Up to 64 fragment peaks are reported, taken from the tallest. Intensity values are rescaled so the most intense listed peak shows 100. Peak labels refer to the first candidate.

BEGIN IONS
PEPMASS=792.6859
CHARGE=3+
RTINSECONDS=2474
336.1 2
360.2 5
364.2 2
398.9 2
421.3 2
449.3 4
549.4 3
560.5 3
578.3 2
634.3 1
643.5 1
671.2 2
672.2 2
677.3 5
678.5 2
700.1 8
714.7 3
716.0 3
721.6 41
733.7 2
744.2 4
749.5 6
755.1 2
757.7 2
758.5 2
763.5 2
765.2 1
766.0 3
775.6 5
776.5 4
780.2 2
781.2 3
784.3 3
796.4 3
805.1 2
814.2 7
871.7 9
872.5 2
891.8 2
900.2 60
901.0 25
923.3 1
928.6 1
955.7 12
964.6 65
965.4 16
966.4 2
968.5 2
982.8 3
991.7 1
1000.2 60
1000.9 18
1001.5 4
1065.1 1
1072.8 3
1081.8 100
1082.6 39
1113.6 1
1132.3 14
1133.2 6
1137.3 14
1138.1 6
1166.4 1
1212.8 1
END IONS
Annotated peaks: {"y6": 796.4, "y8": 968.5, "y9++": 549.4, "y11++": 700.1, "y14++": 871.7, "y15++": 900.2, "y16++": 964.6, "y17++": 1000.2, "y18++": 1081.8, "y18+++": 721.6, "y19++": 1132.3, "b4": 449.3, "b5": 578.3, "y16-H2O++": 955.7, "b3-H2O": 360.2, "a4": 421.3}
Potential peptides: {"LTYAEGDEVWDEGDYAQMKR": "very high"}
Modifications: none; Elemental formula: C103H150N26O37S; Precursor error: -0.7 ppm; Matched intensity: 64%; Backbone bonds with an ion: 10 of 19; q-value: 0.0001; Order taken from the database: D7-V9, W10-D11, G13-D14, Y15-R20

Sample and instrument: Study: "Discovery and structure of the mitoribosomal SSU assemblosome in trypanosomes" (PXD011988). Sample species: Trypanosoma brucei brucei TREU927. Conditions of this sample: strain: TREU927; material: affinity-purified mitoribosomal small subunit assembly intermediate. Proteolytic enzyme: trypsin. The spectra were recorded on LTQ Orbitrap Elite. Expect fragment mass errors of up to 0.5 m/z.